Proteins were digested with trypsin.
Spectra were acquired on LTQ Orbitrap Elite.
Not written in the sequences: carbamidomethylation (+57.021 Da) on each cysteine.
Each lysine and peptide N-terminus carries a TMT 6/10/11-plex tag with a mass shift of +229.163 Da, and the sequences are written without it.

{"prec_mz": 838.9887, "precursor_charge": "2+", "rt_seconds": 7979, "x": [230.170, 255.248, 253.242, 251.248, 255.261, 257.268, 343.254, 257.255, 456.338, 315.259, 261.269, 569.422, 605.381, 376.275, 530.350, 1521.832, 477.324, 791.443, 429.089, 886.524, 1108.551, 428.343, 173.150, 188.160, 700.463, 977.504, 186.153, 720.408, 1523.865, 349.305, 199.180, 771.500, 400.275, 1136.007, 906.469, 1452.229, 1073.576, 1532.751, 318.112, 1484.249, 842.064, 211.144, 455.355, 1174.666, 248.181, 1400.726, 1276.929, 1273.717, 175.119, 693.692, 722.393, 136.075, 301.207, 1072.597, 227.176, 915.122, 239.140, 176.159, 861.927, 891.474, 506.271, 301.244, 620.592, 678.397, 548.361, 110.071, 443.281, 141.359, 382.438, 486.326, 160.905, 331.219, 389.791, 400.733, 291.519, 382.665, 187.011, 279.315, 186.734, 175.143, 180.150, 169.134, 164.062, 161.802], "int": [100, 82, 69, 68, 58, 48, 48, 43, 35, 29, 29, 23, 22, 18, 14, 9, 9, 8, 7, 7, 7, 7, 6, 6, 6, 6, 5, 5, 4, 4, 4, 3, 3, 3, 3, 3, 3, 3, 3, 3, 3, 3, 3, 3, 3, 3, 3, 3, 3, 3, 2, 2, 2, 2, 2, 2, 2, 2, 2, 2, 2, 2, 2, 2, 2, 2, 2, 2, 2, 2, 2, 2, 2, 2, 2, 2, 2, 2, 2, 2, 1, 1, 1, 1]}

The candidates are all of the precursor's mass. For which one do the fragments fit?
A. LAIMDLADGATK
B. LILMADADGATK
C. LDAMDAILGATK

B; LILMADADGATK.

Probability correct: 0.99
Fragment ions:
intact tag: 230.170
a1: 315.259
internal MAD: 318.112
b1: 343.254
y1: 376.275
a2: 428.343
b2: 456.338
y2: 477.324
y3-H2O: 530.350
y3: 548.361
b3: 569.422
y4: 605.381
b4: 700.463
y5: 720.408
b5: 771.500
y6: 791.443
b6: 886.524
y7: 906.469
y8: 977.504
b8: 1072.597
y9: 1108.551